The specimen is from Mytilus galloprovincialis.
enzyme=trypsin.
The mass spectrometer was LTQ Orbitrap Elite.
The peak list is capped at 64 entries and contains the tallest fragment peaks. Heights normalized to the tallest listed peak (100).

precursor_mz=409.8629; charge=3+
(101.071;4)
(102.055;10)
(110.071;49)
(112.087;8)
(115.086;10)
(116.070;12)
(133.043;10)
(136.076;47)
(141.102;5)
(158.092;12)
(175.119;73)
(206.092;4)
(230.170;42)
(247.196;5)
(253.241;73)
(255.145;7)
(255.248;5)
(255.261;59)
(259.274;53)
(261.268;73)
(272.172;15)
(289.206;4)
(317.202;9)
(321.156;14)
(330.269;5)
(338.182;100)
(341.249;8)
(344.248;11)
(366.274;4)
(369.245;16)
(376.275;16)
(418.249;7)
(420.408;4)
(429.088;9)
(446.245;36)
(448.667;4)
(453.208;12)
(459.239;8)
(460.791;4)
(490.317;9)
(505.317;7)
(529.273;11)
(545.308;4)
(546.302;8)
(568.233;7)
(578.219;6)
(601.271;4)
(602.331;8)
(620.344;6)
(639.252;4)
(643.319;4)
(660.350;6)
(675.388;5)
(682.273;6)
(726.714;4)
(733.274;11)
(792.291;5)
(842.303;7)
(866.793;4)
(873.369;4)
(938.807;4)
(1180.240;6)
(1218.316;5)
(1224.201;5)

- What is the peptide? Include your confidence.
  1. [TMT6plex]-RC[Carbamidomethyl]NDDYR [secure]

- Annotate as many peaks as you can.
  112.087 = R-NH3 immonium, 133.043 = C(cam) immonium, 136.076 = Y immonium, 158.092 = y_1-NH3, 175.119 = y_1, 230.170 = intact tag, 321.156 = y_2-NH3, 338.182 = y_2, 453.208 = y_3, 529.273 = b_2-NH3, 546.302 = b_2, 568.233 = y_4, 643.319 = b_3-NH3, 660.350 = b_3, 682.273 = y_5, 842.303 = y_6, 873.369 = b_5-NH3

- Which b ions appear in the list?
  b2 and b3.

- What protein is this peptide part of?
  Uncharacterized protein (MGAL_10B015990, A0A8B6BZF5), residues 178 to 184.

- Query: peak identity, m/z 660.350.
  The signal at m/z 660.350 is annotated b_3: the first 3 residues (RCN), charge 1+.

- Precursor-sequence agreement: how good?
  Calc. m/z 409.8628, error +0.3 ppm.